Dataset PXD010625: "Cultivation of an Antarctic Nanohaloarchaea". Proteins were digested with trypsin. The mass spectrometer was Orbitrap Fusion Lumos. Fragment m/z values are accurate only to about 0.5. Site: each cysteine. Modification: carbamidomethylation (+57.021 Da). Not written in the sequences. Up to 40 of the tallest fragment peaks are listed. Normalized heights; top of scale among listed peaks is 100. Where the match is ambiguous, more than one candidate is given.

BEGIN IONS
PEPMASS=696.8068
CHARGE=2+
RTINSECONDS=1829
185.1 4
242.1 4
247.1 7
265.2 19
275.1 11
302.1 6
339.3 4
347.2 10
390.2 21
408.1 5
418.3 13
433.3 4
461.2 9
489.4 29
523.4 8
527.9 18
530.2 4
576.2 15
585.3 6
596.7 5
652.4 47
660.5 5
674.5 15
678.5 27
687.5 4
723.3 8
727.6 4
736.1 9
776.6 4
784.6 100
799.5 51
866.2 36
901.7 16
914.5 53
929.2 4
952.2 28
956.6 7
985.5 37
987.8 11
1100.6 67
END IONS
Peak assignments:
a2 265.2
b2-H2O 275.1
y3 347.2
b3-H2O 390.2
b3 408.1
y4 418.3
b4-H2O 461.2
y5 489.4
b5-H2O 576.2
y6 652.4
b6-H2O 723.3
y7 799.5
y8 914.5
y9 985.5
y10 1100.6
Call: EYDADFYAAATR 99%
Modifications: none
Molecular formula: C62H85N15O22
Calculated monoisotopic mass: 1391.5994 Da
Share of listed intensity explained: 53%
Bonds covered: 8 of 11
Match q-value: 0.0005
Stretches of unproven order: E1-Y2, A10-R12